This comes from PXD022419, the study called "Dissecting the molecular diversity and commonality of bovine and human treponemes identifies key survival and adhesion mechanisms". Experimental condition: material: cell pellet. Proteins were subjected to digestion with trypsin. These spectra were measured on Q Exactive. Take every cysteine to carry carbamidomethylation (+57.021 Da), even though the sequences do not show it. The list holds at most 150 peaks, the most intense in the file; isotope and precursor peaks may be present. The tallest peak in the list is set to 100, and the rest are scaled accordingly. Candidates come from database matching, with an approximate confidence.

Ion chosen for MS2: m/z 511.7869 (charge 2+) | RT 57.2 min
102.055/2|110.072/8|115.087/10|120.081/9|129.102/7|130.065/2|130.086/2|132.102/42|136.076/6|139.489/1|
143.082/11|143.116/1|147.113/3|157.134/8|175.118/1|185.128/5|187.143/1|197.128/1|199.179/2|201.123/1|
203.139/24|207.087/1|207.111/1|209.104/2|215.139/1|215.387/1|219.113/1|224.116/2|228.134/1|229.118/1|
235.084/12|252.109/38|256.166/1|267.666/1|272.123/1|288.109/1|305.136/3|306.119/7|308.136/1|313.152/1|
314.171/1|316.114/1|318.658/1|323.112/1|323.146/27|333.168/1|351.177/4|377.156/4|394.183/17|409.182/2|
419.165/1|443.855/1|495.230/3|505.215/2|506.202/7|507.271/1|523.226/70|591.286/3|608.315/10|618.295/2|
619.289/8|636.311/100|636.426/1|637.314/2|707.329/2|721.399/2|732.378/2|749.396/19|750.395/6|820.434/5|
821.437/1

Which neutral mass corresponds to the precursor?
1021.559 Da. Working: subtract the proton mass 1.00728 from the m/z, then multiply by 2.

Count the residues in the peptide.
Residue count: 10.

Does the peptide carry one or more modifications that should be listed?
No modification to report.

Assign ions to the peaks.
mz,ion
102.06,imm(E)
110.07,imm(H)
115.09,int AA-CO
132.10,y(1)
143.08,int AA
185.13,y(2)-H2O
203.14,y(2)
209.10,int HA
224.12,a(2)
235.08,b(2)-NH3
252.11,b(2)
256.17,y(3)-H2O
272.12,int AAE
305.14,b(3)-H2O
306.12,b(3)-NH3
314.17,int AEI
318.66,b(6)²⁺
323.15,b(3)
377.16,b(4)-NH3
394.18,b(4)
409.18,int HAAE
495.23,a(5)
505.22,b(5)-H2O
506.20,b(5)-NH3
523.23,b(5)
608.32,a(6)
618.30,b(6)-H2O
619.29,b(6)-NH3
636.31,b(6)
637.31,b(6) 13C
721.40,a(7)
749.40,b(7)
750.40,b(7) 13C
820.43,b(8)
821.44,b(8) 13C

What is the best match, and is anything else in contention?
NHAAEILAAL
Posterior probability: 0.99

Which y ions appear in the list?
y1 and y2.

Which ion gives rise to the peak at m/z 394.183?
Peak m/z 394.183 -> b(4): the first 4 residues (NHAA), charge 1+.